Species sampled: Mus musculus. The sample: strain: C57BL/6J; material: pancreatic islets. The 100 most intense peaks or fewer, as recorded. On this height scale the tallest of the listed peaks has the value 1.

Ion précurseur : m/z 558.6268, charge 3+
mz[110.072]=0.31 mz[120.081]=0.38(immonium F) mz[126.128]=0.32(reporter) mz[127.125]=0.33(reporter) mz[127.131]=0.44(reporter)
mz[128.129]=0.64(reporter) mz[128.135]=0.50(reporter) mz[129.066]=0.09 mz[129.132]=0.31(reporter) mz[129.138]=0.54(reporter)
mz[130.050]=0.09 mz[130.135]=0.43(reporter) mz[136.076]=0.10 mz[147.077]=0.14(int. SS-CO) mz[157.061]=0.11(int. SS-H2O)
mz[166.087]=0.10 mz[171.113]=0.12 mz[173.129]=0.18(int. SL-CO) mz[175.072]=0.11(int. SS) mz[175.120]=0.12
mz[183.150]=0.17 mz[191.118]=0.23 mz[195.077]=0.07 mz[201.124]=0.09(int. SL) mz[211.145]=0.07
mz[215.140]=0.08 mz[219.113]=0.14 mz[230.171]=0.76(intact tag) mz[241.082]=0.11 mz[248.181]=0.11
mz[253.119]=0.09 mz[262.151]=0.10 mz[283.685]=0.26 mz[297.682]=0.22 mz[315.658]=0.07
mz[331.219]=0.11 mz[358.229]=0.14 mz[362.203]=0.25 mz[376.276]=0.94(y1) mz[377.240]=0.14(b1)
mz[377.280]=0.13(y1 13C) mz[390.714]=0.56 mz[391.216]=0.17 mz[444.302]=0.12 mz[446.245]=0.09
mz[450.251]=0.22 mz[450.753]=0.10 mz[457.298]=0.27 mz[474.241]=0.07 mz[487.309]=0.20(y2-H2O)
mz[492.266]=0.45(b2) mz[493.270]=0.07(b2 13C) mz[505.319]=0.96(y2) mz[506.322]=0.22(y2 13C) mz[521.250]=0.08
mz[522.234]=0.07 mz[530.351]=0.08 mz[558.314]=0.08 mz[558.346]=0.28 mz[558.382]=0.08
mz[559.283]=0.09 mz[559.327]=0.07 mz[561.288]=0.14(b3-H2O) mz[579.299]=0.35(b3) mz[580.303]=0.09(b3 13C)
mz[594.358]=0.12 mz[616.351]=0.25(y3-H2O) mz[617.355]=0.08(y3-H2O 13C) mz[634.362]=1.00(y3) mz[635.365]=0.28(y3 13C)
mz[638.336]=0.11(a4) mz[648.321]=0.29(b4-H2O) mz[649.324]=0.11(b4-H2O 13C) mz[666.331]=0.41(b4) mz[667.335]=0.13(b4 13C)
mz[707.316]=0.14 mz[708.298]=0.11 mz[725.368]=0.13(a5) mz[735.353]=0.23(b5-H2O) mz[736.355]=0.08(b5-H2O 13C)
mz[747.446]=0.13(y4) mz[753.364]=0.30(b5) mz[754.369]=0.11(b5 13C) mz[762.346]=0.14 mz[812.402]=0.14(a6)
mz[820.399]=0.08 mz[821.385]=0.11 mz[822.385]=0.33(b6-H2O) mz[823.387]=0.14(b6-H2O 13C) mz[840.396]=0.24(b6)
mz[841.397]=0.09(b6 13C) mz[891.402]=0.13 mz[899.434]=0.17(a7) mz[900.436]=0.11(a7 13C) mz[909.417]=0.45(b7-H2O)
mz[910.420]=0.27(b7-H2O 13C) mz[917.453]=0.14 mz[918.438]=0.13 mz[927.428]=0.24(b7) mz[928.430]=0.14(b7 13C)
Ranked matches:
1. (+229.16)-FN(+0.98)SSSSSLEEK(+229.16), almost certain, 99%
Mods: a TMT 6/10/11-plex tag on the N-terminus, deamidation on N2 and a TMT 6/10/11-plex tag on K11; Mass error: +1.4 ppm; Bonds covered: 10 of 10; From protein: Nucleotide exchange factor SIL1 (Sil1, Q9EPK6); Residues: 196-206; Measured neutral mass: 1672.859 Da; Order not shown by the fragments: none